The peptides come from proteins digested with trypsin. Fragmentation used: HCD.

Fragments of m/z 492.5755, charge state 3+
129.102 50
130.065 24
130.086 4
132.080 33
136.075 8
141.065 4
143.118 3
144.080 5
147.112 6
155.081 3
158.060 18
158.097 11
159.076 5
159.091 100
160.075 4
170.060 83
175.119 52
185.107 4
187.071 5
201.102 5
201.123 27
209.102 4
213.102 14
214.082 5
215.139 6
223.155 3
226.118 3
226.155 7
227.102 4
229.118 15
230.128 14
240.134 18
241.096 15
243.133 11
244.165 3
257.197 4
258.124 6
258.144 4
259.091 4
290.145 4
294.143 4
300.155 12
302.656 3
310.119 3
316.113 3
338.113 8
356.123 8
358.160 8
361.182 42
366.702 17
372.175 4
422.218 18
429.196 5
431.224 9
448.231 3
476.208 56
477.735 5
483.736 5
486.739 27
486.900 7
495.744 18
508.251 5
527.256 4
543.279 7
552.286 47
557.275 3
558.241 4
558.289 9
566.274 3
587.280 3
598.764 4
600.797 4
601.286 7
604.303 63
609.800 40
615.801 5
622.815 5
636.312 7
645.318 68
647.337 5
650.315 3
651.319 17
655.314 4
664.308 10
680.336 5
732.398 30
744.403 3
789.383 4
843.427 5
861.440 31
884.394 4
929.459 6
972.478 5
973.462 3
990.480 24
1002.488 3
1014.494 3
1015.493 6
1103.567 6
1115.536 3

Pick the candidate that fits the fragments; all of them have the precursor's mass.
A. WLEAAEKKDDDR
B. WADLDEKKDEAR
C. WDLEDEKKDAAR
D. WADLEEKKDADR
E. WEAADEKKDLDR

Candidate D: WADLEEKKDADR.

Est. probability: 0.99
Explained peaks: 159.076 [int AD-CO], 159.091 [imm. W], 175.119 [y1], 187.071 [int AD], 201.123 [int DL-CO], 215.139 [int LE-CO], 229.118 [int DL], 230.128 [a2], 240.134 [int EK-H2O], 243.133 [int LE], 257.197 [int KK], 258.124 [b2], 258.144 [int EK], 259.091 [int EE], 290.145 [y2], 294.143 [y5-NH3²⁺], 300.155 [int ADL], 302.656 [y5²⁺], 358.160 [int DLE], 361.182 [y3], 366.702 [y6²⁺], 372.175 [int LEE], 422.218 [y7-H2O²⁺], 429.196 [int ADLE], 431.224 [y7²⁺], 476.208 [y4], 486.739 [y8-H2O²⁺], 486.900 [precursor-NH3³⁺], 495.744 [y8²⁺], 543.279 [y9-H2O²⁺], 552.286 [y9²⁺], 587.280 [y5-NH3], 600.797 [y10-H2O²⁺], 601.286 [y10-NH3²⁺], 604.303 [y5], 609.800 [y10²⁺], 636.312 [y11-H2O²⁺], 645.318 [y11²⁺], 732.398 [y6], 843.427 [y7-H2O], 861.440 [y7], 972.478 [y8-H2O], 973.462 [y8-NH3], 990.480 [y8], 1103.567 [y9], 1115.536 [b9]